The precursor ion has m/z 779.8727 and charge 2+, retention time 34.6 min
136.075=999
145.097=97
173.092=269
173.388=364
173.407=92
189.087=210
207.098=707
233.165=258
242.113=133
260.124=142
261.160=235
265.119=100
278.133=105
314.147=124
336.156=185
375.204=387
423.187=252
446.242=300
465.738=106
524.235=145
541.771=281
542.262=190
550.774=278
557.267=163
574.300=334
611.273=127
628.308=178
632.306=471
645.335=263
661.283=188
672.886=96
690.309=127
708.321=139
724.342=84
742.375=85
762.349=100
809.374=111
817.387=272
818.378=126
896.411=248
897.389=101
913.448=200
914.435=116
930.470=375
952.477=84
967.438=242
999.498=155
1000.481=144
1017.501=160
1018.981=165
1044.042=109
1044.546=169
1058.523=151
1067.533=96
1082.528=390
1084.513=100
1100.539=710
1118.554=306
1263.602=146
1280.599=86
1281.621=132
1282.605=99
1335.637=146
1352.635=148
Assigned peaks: 207.098 = y2 | 278.133 = y3 | 742.375 = y7 | 261.160 = b2 | 375.204 = b3 | 446.242 = b4 | 574.300 = b5 | 645.335 = b6 | 817.387 = b8 | 930.470 = b9 | 1017.501 = b10 | 1118.554 = b11 | 1281.621 = b12 | 1352.635 = b13 | 189.087 = y2-H2O | 260.124 = y3-H2O | 423.187 = y4-H2O | 524.235 = y5-H2O | 611.273 = y6-H2O | 724.342 = y7-H2O | 896.411 = y9-H2O | 967.438 = y10-H2O | 1280.599 = y13-H2O | 557.267 = b5-NH3 | 628.308 = b6-NH3 | 913.448 = b9-NH3 | 999.498 = b10-H2O | 1000.481 = b10-NH3 | 1100.539 = b11-H2O | 1263.602 = b12-H2O | 1335.637 = b13-NH3 | 233.165 = a2 | 145.097 = int(AT-CO) | 173.092 = int(AT) | 265.119 = int(TY) | 314.147 = int(NAQ) | 336.156 = int(TYA) | 136.075 = immonium Y
Ranking:
#1 FLNAQAGDLSTYATS (confidence 0.99)
Modified residues: none; Formula: C68H103N17O25; Monoisotopic mass: 1557.7311 Da; Precursor mass error: -0.2 ppm; Backbone bonds with an ion: 11 of 14; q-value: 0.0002; Source protein: Periplasmic oligopeptide-binding protein (oppA, A0A0D8FXN5); Protein positions: 243-257; Species: Ferrimicrobium acidiphilum; Neutral mass: 1557.731 Da; Cleavage: one end was not made by the enzyme; Order taken from the database: F1-L2, G7-D8, T14-S15

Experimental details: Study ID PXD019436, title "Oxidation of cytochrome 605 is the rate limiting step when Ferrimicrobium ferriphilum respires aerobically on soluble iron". The sample was sourced from Ferrimicrobium acidiphilum DSM 19497. Recorded for this sample: run type: fraction series; strain: DSM 19497; material: cells; fraction: basic reverse phase fraction 11. The peptides result from digestion with trypsin. Mass spectrometer: Orbitrap Fusion. Fragmentation method: HCD.